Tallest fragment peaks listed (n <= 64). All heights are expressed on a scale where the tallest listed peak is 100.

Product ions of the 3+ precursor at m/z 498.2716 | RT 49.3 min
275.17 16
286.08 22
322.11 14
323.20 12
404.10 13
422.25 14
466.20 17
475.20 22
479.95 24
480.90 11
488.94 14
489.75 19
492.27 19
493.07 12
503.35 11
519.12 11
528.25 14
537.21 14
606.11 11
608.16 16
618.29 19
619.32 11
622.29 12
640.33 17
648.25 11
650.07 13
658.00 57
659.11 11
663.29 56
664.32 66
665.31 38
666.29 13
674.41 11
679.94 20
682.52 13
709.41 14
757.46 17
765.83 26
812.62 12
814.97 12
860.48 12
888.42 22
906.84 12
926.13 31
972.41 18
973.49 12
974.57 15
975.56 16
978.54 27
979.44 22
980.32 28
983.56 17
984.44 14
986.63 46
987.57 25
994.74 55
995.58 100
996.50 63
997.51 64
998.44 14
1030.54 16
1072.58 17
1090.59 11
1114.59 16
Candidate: EKFDIIIVDTSGR
Match probability: 0.95
Alternative assignments: none close
Modifications: none
Molecular formula: C66H109N17O22
Precursor mass error: -0.2 ppm
Bond coverage: 8 of 12
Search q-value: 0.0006
From protein: Signal recognition particle subunit SRP54 (SRP54, P20424)
Observed mass: 1491.793 Da
Marked peaks: 860.48 is y_8 | 682.52 is y_12(2+) | 404.10 is z_4 | 519.12 is z_5 | 618.29 is z_6 | 1072.58 is z_10 | 674.41 is z_12(2+) | 275.17 is c_2 | 422.25 is c_3 | 537.21 is c_4 | 975.56 is c_8 | 1090.59 is c_9

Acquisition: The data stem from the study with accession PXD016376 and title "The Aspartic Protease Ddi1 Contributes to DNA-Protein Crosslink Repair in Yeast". Material from Saccharomyces cerevisiae was analysed. Recorded for this sample: material: chromatin fraction. Protease used: trypsin. Setup: Orbitrap Fusion, EThcD. MS2 resolution: low (0.5 m/z tolerance).